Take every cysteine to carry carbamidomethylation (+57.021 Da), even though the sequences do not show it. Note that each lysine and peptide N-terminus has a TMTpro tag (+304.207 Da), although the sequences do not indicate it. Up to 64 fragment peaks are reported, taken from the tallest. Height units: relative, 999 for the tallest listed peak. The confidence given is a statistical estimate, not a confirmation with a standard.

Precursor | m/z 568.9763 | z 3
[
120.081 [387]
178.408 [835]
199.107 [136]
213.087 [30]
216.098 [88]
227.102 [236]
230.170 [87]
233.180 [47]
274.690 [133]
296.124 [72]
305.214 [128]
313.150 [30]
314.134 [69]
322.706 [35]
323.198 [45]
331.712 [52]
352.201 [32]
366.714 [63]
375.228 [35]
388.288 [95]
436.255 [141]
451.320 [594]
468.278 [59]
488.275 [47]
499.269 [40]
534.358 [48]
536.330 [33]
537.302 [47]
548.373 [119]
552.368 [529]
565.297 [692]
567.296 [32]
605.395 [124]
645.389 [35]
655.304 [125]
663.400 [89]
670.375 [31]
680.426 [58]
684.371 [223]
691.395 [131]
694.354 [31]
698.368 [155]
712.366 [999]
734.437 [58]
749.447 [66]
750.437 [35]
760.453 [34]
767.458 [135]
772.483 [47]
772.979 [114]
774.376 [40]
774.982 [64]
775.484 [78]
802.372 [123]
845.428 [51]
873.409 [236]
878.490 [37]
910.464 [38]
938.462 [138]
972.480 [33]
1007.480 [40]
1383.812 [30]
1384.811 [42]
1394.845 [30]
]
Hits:
#1 MEFPESQTK 99%
Theoretical neutral mass: 1703.9050 Da; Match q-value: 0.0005; Protein match: Pre-mRNA-splicing factor CWC22 homolog (CWC22, Q9HCG8); Residues the ladder does not order: P4-E5
Matched peaks:
120.081	immonium F
199.107	internal-PE-CO
216.098	internal-SQ
227.102	internal-PE
296.124	internal-PES-H2O
305.214	tag ion
314.134	internal-PES
331.712	y3-H2O 2+
375.228	y4-H2O 2+
436.255	b1
451.320	y1
488.275	y6-H2O 2+
534.358	y2-H2O
537.302	a2
552.368	y2
565.297	b2
663.400	y3-NH3
680.426	y3
684.371	a3
694.354	b3-H2O
712.366	b3
749.447	y4-H2O
750.437	y4-NH3
767.458	y4
878.490	y5-H2O
910.464	a5
938.462	b5
1007.480	b6-H2O

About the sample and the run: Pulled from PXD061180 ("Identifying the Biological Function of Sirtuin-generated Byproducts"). The sample was taken from Homo sapiens. Digestion of the proteins employed trypsin. Run on Orbitrap Fusion Lumos, fragmented with HCD.